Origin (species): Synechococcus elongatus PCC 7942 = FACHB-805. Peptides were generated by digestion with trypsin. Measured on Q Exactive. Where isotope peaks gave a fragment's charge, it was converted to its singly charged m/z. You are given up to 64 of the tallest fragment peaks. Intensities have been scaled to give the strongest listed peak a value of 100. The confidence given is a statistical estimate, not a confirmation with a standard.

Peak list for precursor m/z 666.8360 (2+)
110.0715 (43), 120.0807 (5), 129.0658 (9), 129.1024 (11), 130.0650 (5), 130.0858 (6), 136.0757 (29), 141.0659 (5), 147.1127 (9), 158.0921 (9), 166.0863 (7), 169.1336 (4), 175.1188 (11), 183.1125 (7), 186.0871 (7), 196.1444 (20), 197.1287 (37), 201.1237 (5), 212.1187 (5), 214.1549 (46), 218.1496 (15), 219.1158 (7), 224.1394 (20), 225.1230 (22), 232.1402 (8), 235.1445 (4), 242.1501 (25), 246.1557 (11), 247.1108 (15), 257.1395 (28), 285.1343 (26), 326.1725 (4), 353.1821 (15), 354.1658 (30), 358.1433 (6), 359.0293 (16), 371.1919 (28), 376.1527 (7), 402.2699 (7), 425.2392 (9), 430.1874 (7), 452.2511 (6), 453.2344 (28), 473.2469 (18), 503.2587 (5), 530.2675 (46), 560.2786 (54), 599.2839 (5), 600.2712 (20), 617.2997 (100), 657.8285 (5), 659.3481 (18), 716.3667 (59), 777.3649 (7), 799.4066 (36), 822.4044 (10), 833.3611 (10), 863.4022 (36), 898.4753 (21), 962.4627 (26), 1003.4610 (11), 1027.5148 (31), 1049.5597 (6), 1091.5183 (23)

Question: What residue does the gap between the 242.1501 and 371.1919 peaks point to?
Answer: Difference 129.0418, in line with glutamate (E) (residue mass 129.0426).

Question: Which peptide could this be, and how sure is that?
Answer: {"QLEVM[Oxidation]VSGPGSGR": "90%"}

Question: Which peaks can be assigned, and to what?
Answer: 158.0921 [y1-NH3], 175.1188 [y1], 214.1549 [a2], 219.1158 [internal-VM[Oxidation]-CO], 224.1394 [b2-H2O], 225.1230 [b2-NH3], 232.1402 [y2], 242.1501 [b2], 247.1108 [internal-VM[Oxidation]], 353.1821 [b3-H2O], 354.1658 [b3-NH3], 358.1433 [internal-EVM[Oxidation]-H2O], 371.1919 [b3], 376.1527 [internal-EVM[Oxidation]], 452.2511 [b4-H2O], 453.2344 [b4-NH3], 473.2469 [y5], 530.2675 [y6], 599.2839 [b5-H2O], 600.2712 [b5-NH3], 617.2997 [b5], 657.8285 [precursor-H2O++], 716.3667 [b6], 799.4066 [y9-CH4SO], 863.4022 [y9], 898.4753 [y10-CH4SO], 962.4627 [y10], 1027.5148 [y11-CH4SO], 1091.5183 [y11]